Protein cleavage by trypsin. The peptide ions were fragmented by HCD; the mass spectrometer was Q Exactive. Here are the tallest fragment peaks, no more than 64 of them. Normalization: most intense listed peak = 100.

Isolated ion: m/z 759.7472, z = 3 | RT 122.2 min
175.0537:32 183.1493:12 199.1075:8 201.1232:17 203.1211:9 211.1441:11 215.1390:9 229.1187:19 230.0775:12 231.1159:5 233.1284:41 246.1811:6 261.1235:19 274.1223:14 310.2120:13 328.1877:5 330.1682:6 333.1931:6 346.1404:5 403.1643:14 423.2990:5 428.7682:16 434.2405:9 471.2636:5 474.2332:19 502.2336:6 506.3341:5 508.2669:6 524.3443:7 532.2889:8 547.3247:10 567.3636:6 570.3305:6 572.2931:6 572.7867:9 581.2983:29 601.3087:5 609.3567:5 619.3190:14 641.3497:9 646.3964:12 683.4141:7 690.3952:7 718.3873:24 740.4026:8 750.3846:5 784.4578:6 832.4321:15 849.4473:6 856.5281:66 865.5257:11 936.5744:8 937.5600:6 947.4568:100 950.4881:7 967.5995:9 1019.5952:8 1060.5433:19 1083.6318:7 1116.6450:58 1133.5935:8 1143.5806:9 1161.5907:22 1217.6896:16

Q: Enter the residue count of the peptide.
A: Residue count: 19.

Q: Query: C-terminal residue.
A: K, that is, lysine.

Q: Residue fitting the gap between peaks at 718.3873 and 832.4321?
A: Spacing 114.0448 -> asparagine (N), residue mass 114.0429.

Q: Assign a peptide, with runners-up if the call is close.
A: VREFSVNDITPYPIVLTWK
Reliability: very strong, 99%
Next best: -

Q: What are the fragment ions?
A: y2+ +WK (333.1931), y3+ +T (434.2405), y4+ +L (547.3247), y5+ +V (646.3964), y7+ +PI (856.5281), y7++ (428.7682), y8+ +Y (1019.5952), y9+ +P (1116.6450), y10+ +T (1217.6896), y10++ (609.3567), b4+ (532.2889), b5+ +S (619.3190), b6+ +V (718.3873), b7+ +N (832.4321), b8+ +D (947.4568), b8++ (474.2332), b9+ +I (1060.5433), b10+ +T (1161.5907), b10++ (581.2983), b5-H2O+ (601.3087), b10-H2O+ (1143.5806), b10-H2O++ (572.2931), b10-NH3++ (572.7867), a6+ (690.3952), a10+ (1133.5935), int(PI-CO) (183.1493), int(TP) (199.1075), int(DI-CO) (201.1232), int(PI) (211.1441), int(IT) (215.1390), int(DI) (229.1187), int(ND) (230.0775), int(PY-CO) (233.1284), int(PY) (261.1235), int(PIV) (310.2120), int(DIT) (330.1682), int(PIVL) (423.2990), int(PYPI) (471.2636), int(PIVLT) (524.3443), int(PYPIV) (570.3305), int(PYPIVL) (683.4141)